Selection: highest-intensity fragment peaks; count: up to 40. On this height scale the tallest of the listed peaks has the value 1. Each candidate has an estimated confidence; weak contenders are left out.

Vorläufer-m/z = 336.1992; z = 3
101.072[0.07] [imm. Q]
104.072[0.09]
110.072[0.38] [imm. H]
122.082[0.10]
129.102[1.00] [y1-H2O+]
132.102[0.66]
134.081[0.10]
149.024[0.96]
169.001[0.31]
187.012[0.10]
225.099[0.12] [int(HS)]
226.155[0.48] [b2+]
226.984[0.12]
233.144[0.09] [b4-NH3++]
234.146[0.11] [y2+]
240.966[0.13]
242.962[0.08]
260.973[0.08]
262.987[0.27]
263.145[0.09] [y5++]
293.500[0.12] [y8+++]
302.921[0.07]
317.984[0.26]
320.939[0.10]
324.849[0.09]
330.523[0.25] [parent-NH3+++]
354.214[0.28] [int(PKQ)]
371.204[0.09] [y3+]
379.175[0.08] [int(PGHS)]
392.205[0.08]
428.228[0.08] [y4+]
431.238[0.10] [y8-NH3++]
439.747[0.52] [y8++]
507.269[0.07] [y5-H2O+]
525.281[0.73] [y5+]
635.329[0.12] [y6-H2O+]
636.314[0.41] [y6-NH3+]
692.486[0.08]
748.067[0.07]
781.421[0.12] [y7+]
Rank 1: KPKQPGHSK - very high
Mods: none | Chemical formula: C44H75N15O12 | Theoretical neutral mass: 1005.5720 Da | Share of listed intensity explained: 59% | Protein: Hydroxycarboxylic acid receptor 1 (HCAR1, Q9BXC0) | Protein positions: 298-306 | Neutral mass: 1005.576 Da | Order taken from the database: K3-Q4, S8-K9

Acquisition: The biological material was derived from Homo sapiens. Conditions of this sample: strain: HCC1937; material: cells; extract: HLA class I bound peptides (immunoprecipitation); method: Q Exactive. Fragmentation = HCD.